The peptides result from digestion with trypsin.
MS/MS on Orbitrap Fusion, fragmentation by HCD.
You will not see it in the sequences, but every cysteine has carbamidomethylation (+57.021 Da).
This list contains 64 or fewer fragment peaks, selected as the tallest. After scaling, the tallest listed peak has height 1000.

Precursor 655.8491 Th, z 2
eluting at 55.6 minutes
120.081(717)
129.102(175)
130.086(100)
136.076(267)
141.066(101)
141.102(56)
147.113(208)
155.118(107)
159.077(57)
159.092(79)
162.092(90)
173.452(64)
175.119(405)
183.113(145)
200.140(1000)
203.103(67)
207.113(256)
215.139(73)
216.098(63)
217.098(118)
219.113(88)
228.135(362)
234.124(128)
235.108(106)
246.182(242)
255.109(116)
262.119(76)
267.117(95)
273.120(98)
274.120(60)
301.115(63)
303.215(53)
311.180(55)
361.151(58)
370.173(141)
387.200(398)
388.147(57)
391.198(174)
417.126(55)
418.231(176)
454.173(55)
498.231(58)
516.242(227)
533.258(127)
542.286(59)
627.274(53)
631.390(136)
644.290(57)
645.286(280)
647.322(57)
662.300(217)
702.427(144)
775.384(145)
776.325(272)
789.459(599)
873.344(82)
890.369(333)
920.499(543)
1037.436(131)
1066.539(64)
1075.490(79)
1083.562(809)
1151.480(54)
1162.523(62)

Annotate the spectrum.
175.119 → y(1)
303.215 → y(2)
631.390 → y(5)
702.427 → y(6)
789.459 → y(7)
920.499 → y(8)
1083.562 → y(9)
542.286 → y(9)++
228.135 → b(2)
391.198 → b(3)
1066.539 → y(9)-NH3
662.300 → b(6)-H2O
200.140 → a(2)
216.098 → int SQ
136.076 → immonium Y

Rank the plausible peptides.
NIYMSASQIKR - very high
Probably co-isolated: GTNFNMEEPDR/2 at m/z 655.28, with b(2) 159.077, b(3) 273.120, y(3) 387.200, y(4) 516.242, y(5) 645.286, y(6) 776.325, y(7) 890.369, y(8) 1037.436, y(9) 1151.480